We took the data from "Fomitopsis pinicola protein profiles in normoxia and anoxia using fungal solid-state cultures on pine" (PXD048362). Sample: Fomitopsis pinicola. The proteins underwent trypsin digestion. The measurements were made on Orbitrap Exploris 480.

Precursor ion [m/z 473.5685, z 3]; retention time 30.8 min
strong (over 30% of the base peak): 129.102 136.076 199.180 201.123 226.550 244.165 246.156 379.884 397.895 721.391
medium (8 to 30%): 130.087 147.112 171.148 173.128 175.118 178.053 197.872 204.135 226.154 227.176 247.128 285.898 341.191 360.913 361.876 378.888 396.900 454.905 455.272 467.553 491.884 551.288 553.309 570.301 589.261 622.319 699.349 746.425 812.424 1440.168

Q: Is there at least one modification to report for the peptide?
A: The answer is no.

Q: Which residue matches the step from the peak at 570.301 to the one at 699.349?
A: Observed 129.048, residue mass 129.043, matched to glutamate (E).

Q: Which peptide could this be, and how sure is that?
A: QSLYDLETQHGK
Conf.: 0.99

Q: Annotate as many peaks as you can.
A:
129.102  y1-H2O+
130.087  y1-NH3+
136.076  immonium Y
147.112  y1+
204.135  y2+
341.191  y3+
570.301  y5+
589.261  b5-H2O+
699.349  y6+
812.424  y7+